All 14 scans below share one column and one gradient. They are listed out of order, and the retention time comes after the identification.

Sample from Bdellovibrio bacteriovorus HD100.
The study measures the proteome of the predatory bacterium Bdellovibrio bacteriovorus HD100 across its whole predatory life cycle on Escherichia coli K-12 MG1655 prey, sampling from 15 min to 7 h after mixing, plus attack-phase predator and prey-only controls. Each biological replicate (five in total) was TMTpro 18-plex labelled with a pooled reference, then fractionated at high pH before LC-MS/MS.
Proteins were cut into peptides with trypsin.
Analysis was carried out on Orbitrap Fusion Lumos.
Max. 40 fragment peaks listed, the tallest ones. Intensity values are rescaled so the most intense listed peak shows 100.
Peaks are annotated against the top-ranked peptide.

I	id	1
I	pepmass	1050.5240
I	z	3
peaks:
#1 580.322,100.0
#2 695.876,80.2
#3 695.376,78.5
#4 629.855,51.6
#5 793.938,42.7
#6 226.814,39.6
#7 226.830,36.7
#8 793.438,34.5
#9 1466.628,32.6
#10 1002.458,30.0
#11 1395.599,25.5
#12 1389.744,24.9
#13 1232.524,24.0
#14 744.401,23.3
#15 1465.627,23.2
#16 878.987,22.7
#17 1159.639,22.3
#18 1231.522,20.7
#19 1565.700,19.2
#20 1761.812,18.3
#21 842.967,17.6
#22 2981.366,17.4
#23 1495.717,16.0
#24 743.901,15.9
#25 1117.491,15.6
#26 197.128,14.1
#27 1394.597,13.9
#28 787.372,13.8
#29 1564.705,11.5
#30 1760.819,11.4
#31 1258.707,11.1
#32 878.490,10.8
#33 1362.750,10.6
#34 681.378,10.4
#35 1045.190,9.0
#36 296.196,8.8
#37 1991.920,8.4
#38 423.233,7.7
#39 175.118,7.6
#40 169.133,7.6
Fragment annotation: {"b7²⁺": 580.322, "b9²⁺ M+1": 695.876, "b9²⁺": 695.376, "b8²⁺": 629.855, "b11²⁺ M+1": 793.938, "b11²⁺": 793.438, "y12 M+1": 1466.628, "y8": 1002.458, "b9": 1389.744, "y10 M+1": 1232.524, "b10²⁺ M+1": 744.401, "y12": 1465.627, "b13²⁺ M+1": 878.987, "b7": 1159.639, "y10": 1231.522, "y13 M+1": 1565.700, "y15 M+1": 1761.812, "b12²⁺": 842.967, "b10²⁺": 743.901, "y9": 1117.491, "PV internal": 197.128, "y11": 1394.597, "y6": 787.372, "y13": 1564.705, "y15": 1760.819, "b8": 1258.707, "b13²⁺": 878.490, "PVV internal": 296.196, "y3": 423.233, "y1": 175.118, "PV-CO internal": 169.133}
Call: [TMTpro]-NNRLELDVMPVVAYNDSQSNYTFR
Estimated probability: 0.99
tR = 80.9 min

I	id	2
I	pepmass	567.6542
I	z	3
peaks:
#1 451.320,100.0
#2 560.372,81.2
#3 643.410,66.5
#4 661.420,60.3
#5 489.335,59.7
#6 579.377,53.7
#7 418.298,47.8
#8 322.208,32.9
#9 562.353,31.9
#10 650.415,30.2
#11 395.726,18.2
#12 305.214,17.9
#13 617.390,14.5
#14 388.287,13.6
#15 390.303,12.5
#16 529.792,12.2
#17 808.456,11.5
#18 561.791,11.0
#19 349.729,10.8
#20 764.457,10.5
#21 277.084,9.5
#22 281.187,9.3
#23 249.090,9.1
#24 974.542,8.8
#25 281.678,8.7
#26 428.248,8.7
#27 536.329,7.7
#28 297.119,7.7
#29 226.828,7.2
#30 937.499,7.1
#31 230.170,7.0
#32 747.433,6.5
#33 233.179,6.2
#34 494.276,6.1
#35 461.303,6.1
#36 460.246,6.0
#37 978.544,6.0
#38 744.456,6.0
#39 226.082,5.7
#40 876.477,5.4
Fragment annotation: {"y1": 451.320, "b3": 560.372, "b4-H2O": 643.410, "b4": 661.420, "b2": 489.335, "y2": 579.377, "b1": 418.298, "y2-NH3": 562.353, "y3": 650.415, "intact tag": 305.214, "a1": 390.303, "b5": 808.456, "y4": 764.457, "M[Oxidation]E internal": 277.084, "TM[Oxidation] internal": 249.090, "y2-NH3²⁺": 281.678, "b6": 937.499, "y4-NH3": 747.433, "b5-CH4SO": 744.456, "y5-NH3": 876.477}
Call: [TMTpro]-IAATM[Oxidation]ENAQK[TMTpro]
Estimated probability: 0.99
tR = 44.5 min

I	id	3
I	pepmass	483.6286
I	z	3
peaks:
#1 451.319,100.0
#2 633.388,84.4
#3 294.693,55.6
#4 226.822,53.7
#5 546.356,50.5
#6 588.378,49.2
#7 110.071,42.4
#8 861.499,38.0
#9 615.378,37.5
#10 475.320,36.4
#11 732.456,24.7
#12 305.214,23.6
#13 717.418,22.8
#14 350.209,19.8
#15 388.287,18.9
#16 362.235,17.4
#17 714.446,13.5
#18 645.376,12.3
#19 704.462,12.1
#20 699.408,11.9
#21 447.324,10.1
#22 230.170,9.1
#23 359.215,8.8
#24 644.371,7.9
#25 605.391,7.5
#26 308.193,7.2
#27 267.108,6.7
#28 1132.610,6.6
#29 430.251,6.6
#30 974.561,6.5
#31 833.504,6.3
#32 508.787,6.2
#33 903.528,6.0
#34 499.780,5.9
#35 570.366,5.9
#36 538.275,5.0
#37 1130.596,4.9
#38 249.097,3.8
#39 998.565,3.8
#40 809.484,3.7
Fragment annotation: {"y1": 451.319, "b4": 633.388, "y2²⁺": 294.693, "b3": 546.356, "y2": 588.378, "immonium H": 110.071, "b6": 861.499, "b4-H2O": 615.378, "b2": 475.320, "b5": 732.456, "intact tag": 305.214, "y3": 717.418, "y3-H2O²⁺": 350.209, "b1": 362.235, "b5-H2O": 714.446, "a5": 704.462, "y3-H2O": 699.408, "a2": 447.324, "y3²⁺": 359.215, "a4": 605.391, "EH internal": 267.108, "y6": 974.561, "a6": 833.504, "y5": 903.528, "b7²⁺": 499.780, "y2-H2O": 570.366, "EH-H2O internal": 249.097, "b7": 998.565}
Call: [TMTpro]-GIASVEHK[TMTpro]
Estimated probability: 0.99
tR = 44.5 min

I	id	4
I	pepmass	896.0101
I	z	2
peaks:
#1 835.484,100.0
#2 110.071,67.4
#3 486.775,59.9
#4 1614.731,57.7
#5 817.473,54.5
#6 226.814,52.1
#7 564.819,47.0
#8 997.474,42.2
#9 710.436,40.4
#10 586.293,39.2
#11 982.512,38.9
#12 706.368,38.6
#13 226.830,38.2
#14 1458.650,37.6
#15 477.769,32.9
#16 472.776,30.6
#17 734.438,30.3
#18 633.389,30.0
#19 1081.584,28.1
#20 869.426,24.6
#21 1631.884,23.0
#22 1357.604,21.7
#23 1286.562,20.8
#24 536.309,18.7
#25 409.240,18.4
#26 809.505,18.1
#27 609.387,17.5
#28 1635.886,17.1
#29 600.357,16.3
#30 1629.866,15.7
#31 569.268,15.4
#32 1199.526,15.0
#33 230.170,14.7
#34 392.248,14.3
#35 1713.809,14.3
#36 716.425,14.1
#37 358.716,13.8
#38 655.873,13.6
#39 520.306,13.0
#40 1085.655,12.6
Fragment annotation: {"y4": 710.436, "b6": 982.512, "b4": 706.368, "b7": 1081.584, "b5": 869.426, "y5": 809.505, "y3": 609.387, "b1": 392.248, "b2": 520.306, "y7": 1085.655}
Call: [TMTpro]-SQADYLVTTGK[TMTpro]
Estimated probability: 0.99
Likely interfering peptide: [TMTpro]-SIGATTHVGVTASSDTFYPGQER, 3+, precursor 895.79. Ions: y5 586.293, b4 633.389, b5 734.438, b6 835.484, y8 997.474, y10 1199.526, y11 1286.562, y12 1357.604, y13 1458.650, y15 1614.731, y16 1713.809
tR = 58.4 min

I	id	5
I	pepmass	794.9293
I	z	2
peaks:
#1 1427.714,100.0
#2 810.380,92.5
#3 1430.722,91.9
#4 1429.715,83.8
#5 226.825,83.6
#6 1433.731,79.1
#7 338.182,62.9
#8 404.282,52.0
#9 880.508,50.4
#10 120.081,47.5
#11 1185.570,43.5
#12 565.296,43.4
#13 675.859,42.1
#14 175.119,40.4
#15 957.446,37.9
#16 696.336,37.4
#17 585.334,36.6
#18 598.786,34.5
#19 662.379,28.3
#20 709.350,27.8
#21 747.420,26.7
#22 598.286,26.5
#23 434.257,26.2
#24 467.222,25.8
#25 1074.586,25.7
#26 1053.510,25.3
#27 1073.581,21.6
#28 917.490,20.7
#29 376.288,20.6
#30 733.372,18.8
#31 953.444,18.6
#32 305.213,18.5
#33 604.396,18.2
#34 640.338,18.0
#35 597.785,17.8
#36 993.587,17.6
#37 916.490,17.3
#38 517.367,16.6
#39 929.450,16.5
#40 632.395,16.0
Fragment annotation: {"y2": 338.182, "b1": 404.282, "b5": 880.508, "immonium F": 120.081, "y9": 1185.570, "y1": 175.119, "y5": 709.350, "y3": 467.222, "a1": 376.288, "intact tag": 305.213, "b3": 604.396, "b6": 993.587}
Call: [TMTpro]-VSLFEIEEYR
Estimated probability: 0.98
Likely interfering peptide: [TMTpro]-VIDDEGNM[Oxidation]LGVMTVPEALR, 3+, precursor 793.74. Ions: b2 517.367, y5 585.334, b3 632.395, b4 747.420, y8 916.490
tR = 82.6 min

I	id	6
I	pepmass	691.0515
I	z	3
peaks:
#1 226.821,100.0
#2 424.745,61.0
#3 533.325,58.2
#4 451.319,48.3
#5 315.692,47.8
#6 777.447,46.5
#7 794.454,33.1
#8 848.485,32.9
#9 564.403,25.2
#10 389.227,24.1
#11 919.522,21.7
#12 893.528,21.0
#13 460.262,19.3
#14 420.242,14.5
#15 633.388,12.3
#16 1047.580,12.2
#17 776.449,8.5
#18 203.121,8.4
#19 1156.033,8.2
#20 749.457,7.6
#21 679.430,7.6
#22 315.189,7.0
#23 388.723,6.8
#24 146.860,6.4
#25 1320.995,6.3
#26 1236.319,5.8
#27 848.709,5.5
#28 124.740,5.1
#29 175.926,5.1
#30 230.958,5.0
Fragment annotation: {"b2": 533.325, "y1": 451.319, "b4": 777.447, "y4": 794.454, "b5": 848.485, "y2": 564.403, "b6": 919.522, "y5": 893.528, "b1": 420.242, "b7": 1047.580, "y4-H2O": 776.449, "a4": 749.457, "y3": 679.430, "y4-H2O²⁺": 388.723}
Call: [TMTpro]-DLPFAAQMVDDLK[TMTpro]
Estimated probability: 0.99
tR = 88.5 min

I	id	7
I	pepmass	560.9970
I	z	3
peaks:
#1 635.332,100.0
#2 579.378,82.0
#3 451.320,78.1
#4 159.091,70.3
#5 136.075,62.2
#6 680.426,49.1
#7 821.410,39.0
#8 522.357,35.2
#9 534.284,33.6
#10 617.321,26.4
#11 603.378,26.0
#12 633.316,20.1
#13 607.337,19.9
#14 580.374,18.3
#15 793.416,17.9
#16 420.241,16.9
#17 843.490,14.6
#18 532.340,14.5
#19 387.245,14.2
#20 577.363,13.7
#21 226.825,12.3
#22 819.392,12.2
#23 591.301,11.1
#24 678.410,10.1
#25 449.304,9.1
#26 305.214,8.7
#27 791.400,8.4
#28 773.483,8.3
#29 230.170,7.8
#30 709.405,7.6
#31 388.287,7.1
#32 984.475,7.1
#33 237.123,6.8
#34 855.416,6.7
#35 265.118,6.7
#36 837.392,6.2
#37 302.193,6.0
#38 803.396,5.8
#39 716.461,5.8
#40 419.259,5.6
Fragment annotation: {"y1": 451.320, "b3": 603.378, "b2": 532.340, "intact tag": 305.214, "b5": 773.483, "y3": 709.405, "b4": 716.461, "b1": 419.259}
Call: [TMTpro]-NLALGAGAEEK[TMTpro]
Estimated probability: 0.99
tR = 57.1 min

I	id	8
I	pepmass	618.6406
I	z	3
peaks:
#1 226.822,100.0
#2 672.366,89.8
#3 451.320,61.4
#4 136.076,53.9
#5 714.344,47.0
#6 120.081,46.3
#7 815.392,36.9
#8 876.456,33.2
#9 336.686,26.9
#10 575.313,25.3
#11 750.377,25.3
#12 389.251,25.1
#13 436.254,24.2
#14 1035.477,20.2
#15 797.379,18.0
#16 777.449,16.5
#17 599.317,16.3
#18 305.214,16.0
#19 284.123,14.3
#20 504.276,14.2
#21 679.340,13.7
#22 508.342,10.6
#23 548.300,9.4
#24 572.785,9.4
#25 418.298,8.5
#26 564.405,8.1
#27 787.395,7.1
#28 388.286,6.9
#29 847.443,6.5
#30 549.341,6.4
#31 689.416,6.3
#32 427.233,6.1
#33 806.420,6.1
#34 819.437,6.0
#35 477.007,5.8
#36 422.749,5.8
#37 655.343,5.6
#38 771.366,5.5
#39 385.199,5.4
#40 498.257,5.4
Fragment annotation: {"y6": 672.366, "immonium Y": 136.076, "b3": 714.344, "immonium F": 120.081, "b4": 815.392, "y8": 876.456, "y6²⁺": 336.686, "y5": 575.313, "y3": 389.251, "b1": 436.254, "b6": 1035.477, "b4-H2O": 797.379, "b2": 599.317, "intact tag": 305.214, "PAD internal": 284.123, "y4": 504.276, "a4": 787.395, "y7": 819.437, "y6-NH3": 655.343, "PADLT internal": 498.257}
Call: [TMTpro]-MYDTYGFPADLTR
Estimated probability: 0.99
tR = 78.0 min

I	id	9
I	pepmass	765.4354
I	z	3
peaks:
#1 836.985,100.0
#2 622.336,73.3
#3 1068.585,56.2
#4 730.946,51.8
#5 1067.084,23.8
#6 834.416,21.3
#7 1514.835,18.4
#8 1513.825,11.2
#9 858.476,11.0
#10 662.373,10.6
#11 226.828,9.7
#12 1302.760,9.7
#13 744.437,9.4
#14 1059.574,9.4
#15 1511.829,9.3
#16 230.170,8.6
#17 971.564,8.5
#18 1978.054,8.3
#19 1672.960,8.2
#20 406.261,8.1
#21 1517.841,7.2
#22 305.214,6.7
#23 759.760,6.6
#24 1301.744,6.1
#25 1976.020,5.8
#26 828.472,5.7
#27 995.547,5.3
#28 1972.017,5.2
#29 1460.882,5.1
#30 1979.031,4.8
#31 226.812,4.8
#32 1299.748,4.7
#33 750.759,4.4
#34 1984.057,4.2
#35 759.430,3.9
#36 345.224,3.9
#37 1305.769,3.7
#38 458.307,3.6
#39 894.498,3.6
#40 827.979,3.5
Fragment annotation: {"y13²⁺": 836.985, "b3": 622.336, "y11²⁺": 730.946, "b5": 834.416, "y8": 858.476, "b7²⁺": 662.373, "y7": 744.437, "y9": 971.564, "y13": 1672.960, "b1": 406.261, "intact tag": 305.214, "precursor-NH3³⁺": 759.760, "y13-NH3²⁺": 828.472, "b14-NH3²⁺": 995.547, "y11": 1460.882, "precursor-H2O³⁺": 759.430, "y3": 345.224, "y4": 458.307, "y14²⁺": 894.498, "y13-H2O²⁺": 827.979}
Call: [TMTpro]-TTDPDGK[TMTpro]INGTQLGLR
Estimated probability: 0.99
tR = 57.3 min

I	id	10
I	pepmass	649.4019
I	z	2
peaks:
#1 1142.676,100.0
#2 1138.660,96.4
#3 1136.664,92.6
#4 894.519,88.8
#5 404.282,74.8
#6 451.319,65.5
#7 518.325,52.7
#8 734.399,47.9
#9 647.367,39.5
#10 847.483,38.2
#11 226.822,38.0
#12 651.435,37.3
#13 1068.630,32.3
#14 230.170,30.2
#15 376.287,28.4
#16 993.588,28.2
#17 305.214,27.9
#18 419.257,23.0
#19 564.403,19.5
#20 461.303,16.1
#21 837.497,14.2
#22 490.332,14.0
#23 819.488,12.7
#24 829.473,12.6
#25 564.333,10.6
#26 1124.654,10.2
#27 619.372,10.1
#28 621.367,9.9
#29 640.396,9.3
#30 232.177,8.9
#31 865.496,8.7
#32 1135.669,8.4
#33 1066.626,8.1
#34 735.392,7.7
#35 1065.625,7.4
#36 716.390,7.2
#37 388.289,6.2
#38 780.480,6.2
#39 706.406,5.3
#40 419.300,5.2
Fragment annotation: {"y6": 894.519, "b1": 404.282, "y1": 451.319, "b3": 518.325, "b5": 734.399, "b4": 647.367, "b6": 847.483, "y3": 651.435, "a1": 376.287, "intact tag": 305.214, "y5²⁺": 419.257, "y2": 564.403, "b2": 461.303, "y5": 837.497, "a3": 490.332, "y5-H2O": 819.488, "b6-H2O": 829.473, "a4": 619.372, "precursor-H2O²⁺": 640.396, "b5-H2O": 716.390, "y4": 780.480, "a5": 706.406}
Call: [TMTpro]-VGGESIK[TMTpro]
Estimated probability: 0.99
tR = 48.6 min

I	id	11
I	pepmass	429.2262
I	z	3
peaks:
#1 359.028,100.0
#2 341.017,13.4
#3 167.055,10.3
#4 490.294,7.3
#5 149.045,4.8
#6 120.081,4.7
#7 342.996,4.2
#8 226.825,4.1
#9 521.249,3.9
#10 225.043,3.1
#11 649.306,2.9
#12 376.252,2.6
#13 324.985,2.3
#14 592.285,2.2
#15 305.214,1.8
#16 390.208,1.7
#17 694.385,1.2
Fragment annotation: {"b2": 490.294, "immonium F": 120.081, "y4": 521.249, "y6": 649.306, "b1": 376.252, "y5": 592.285, "intact tag": 305.214, "y3": 390.208, "b4": 694.385}
Call: [TMTpro]-ANFGAMQSR
Estimated probability: 0.99
tR = 46.1 min

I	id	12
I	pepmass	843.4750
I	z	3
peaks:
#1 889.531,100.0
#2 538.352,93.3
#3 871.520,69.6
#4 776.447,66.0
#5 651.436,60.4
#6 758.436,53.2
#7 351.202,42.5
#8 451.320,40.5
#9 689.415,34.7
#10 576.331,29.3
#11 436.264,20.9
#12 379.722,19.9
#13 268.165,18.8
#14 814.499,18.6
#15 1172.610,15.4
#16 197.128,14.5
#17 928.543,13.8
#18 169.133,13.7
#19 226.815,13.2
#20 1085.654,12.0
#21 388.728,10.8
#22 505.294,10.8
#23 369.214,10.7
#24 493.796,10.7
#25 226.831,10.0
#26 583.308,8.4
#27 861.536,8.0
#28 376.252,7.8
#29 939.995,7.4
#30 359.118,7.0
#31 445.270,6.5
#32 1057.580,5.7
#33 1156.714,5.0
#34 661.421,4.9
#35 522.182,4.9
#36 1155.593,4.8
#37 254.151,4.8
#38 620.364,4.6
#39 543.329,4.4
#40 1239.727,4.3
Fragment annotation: {"b6": 889.531, "y2": 538.352, "b6-H2O": 871.520, "b5": 776.447, "y3": 651.436, "b5-H2O": 758.436, "y1": 451.320, "b4": 689.415, "b3": 576.331, "PVA internal": 268.165, "y4": 814.499, "y7": 1172.610, "PV internal": 197.128, "y5": 928.543, "PV-CO internal": 169.133, "b8": 1085.654, "b2": 505.294, "PVAT internal": 369.214, "PVATVD internal": 583.308, "a6": 861.536, "b1": 376.252, "DEN internal": 359.118, "y6": 1057.580, "a4": 661.421, "DENY internal": 522.182, "y7-NH3": 1155.593, "b10-H2O": 1239.727}
Call: [TMTpro]-AEALSLPVATVDENYLSK[TMTpro]
Estimated probability: 0.99
tR = 84.3 min

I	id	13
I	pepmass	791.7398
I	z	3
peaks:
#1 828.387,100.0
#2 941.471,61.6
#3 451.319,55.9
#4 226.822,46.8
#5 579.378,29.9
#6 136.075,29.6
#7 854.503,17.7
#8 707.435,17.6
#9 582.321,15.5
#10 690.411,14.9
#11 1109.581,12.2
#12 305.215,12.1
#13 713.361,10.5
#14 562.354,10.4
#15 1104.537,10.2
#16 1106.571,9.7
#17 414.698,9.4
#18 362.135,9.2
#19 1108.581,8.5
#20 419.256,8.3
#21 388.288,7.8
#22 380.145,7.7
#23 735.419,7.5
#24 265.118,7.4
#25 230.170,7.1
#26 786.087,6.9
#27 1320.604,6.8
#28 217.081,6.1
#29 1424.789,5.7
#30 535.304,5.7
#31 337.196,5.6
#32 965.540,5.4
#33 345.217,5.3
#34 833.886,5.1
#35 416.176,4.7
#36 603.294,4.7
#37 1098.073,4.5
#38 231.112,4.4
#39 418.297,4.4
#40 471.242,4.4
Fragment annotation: {"b4": 828.387, "b5": 941.471, "y1": 451.319, "y2": 579.378, "immonium Y": 136.075, "y4": 854.503, "y3": 707.435, "b2": 582.321, "y3-NH3": 690.411, "intact tag": 305.215, "b3": 713.361, "y2-NH3": 562.354, "b6": 1104.537, "YTD-H2O internal": 362.135, "b1": 419.256, "YTD internal": 380.145, "YT internal": 265.118, "b8": 1320.604, "TD internal": 217.081, "y5-NH3": 965.540, "TDAQ internal": 416.176}
Call: [TMTpro]-NYMDIYTDAQFQQK[TMTpro]
Estimated probability: 0.99
tR = 74.0 min

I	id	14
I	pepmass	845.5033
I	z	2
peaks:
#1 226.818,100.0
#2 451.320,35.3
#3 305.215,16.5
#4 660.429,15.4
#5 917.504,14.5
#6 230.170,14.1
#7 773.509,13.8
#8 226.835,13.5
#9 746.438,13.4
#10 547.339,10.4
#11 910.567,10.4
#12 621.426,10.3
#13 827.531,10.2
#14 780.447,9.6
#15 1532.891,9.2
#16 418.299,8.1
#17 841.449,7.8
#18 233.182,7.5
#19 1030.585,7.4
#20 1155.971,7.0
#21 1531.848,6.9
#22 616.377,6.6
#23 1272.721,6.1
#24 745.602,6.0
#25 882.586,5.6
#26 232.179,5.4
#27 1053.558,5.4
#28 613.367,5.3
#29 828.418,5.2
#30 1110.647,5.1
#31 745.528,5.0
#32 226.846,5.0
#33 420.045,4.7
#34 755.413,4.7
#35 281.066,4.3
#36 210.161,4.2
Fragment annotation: {"y1": 451.320, "intact tag": 305.215, "b3": 660.429, "y5": 917.504, "b4": 773.509, "b2": 547.339, "b5": 910.567, "y4": 780.447, "b1": 418.299, "y6": 1030.585, "y8": 1272.721, "b7": 1110.647}
Call: [TMTpro]-LEIIHAEEK[TMTpro]
Estimated probability: 0.99
tR = 61.9 min